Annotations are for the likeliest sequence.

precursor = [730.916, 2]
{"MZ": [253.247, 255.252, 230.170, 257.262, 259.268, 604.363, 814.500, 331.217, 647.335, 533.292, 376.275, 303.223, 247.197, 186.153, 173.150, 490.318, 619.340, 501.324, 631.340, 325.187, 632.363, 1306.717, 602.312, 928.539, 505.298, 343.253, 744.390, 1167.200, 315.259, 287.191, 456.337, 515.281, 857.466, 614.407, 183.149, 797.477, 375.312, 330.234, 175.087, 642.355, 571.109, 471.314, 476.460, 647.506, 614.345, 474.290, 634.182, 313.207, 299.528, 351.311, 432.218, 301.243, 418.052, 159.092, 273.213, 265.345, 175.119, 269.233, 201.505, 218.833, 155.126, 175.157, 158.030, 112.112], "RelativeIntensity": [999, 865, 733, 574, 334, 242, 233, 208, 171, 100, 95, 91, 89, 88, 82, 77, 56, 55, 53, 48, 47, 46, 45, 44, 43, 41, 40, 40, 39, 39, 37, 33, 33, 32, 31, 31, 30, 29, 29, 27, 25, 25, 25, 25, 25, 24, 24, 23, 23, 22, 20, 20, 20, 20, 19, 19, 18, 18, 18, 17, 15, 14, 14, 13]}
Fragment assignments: 376.275 y1, 490.318 y2, 604.363 y3, 814.500 y5, 928.539 y6, 331.217 b1, 533.292 b2, 647.335 b3, 744.390 b4, 857.466 b5, 797.477 y5-NH3, 515.281 b2-H2O, 303.223 a1, 505.298 a2, 619.340 a3, 325.187 int NPI, 159.092 Imm-W, 230.170 intact tag
Interpretation: [+229.1629]-TW[+15.9949]NPINNK[+229.1629]
Assignment confidence: strong
Also possible: none found
Modified residues: a TMT 6/10/11-plex tag on the N-terminus, oxidation on W2 and a TMT 6/10/11-plex tag on K8
Calculated monoisotopic mass: 1459.8189 Da
Intensity explained: 36%
Backbone bonds with an ion: 7 of 7
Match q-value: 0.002
Organism: Pisum sativum
Stretches of unproven order: none

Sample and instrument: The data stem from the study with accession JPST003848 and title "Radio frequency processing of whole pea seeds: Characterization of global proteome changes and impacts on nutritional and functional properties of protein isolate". Sample species: Lathyrus oleraceus subsp. oleraceus. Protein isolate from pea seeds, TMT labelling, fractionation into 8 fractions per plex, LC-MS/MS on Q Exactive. The sample: material: seed protein isolate. Digestion: trypsin. Acquired on Q Exactive.